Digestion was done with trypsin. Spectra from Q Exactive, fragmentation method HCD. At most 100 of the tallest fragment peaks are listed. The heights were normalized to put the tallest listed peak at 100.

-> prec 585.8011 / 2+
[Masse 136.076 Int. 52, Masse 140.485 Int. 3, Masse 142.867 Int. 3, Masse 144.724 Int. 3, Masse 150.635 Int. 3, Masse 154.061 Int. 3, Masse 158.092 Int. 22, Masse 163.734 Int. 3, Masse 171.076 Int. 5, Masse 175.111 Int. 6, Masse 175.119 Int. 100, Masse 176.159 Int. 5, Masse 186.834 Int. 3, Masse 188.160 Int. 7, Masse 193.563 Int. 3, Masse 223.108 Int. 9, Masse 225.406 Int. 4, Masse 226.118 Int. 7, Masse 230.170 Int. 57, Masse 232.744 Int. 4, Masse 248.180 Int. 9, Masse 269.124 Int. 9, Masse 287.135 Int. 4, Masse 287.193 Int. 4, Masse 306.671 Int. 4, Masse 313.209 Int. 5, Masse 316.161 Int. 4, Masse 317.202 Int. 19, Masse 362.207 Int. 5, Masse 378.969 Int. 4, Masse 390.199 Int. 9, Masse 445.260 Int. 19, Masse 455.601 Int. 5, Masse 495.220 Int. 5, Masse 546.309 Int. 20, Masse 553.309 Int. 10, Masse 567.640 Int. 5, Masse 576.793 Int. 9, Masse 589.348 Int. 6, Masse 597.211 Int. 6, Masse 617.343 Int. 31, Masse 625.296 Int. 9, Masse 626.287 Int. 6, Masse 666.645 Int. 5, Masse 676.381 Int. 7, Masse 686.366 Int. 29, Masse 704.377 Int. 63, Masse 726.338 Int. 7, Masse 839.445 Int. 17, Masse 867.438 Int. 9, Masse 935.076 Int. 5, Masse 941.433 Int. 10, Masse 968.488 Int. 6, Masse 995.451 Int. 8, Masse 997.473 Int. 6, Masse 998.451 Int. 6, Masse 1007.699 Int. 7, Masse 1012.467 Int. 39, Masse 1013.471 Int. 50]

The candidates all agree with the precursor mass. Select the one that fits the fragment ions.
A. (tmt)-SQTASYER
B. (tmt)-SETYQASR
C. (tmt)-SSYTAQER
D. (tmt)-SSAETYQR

(tmt)-SQTASYER, labeled A.

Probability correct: 0.99
What each peak is:
136.076  Y immonium
158.092  y1-NH3
175.119  y1
230.170  tag ion
287.135  y2-NH3
317.202  b1
445.260  b2
546.309  b3
576.793  precursor-H2O^2
589.348  a4
617.343  b4
625.296  y5
676.381  a5
686.366  b5-H2O
704.377  b5
726.338  y6
839.445  a6
867.438  b6